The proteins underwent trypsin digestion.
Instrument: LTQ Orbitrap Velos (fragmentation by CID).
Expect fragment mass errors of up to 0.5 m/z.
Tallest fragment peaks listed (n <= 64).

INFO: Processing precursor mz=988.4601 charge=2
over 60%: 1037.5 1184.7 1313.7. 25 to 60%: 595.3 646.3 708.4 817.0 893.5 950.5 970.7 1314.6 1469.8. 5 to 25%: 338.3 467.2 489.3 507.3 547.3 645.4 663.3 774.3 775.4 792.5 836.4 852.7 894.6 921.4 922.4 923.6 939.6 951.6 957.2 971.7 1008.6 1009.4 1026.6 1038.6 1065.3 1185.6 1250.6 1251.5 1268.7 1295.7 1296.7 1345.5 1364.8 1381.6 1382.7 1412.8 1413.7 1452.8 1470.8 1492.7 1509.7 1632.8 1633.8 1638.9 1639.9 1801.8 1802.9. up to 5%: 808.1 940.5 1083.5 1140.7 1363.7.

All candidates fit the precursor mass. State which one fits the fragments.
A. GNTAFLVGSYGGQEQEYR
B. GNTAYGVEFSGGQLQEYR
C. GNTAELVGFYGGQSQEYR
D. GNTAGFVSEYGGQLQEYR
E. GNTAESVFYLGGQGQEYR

B

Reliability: confident, 99%
Fragment annotation: 338.3 (y2), 467.2 (y3), 489.3 (b5-H2O), 507.3 (b5), 547.3 (b6-NH3), 595.3 (y4), 645.4 (b7-H2O), 646.3 (b7-NH3), 663.3 (b7), 708.4 (y5), 774.3 (b8-H2O), 775.4 (b8-NH3), 792.5 (b8), 808.1 (y14-H2O^2+), 817.0 (y14^2+), 836.4 (y6), 852.7 (y15^2+), 893.5 (y7), 894.6 (y7 isotope), 921.4 (b9-H2O), 922.4 (b9-NH3), 923.6 (b9-NH3 isotope), 939.6 (b9), 940.5 (b9 isotope), 950.5 (y8), 951.6 (y8 isotope), 1008.6 (b10-H2O), 1026.6 (b10), 1037.5 (y9), 1038.6 (y9 isotope), 1083.5 (b11), 1140.7 (b12), 1184.7 (y10), 1185.6 (y10 isotope), 1250.6 (b13-H2O), 1268.7 (b13), 1295.7 (y11-H2O), 1296.7 (y11-NH3), 1313.7 (y11), 1314.6 (y11 isotope), 1363.7 (b14-H2O), 1364.8 (b14-NH3), 1381.6 (b14), 1382.7 (b14 isotope), 1412.8 (y12), 1413.7 (y12 isotope), 1452.8 (y13-NH3), 1469.8 (y13), 1470.8 (y13 isotope), 1492.7 (b15-NH3), 1509.7 (b15), 1632.8 (y14), 1633.8 (y14 isotope), 1801.8 (b17), 1802.9 (b17 isotope)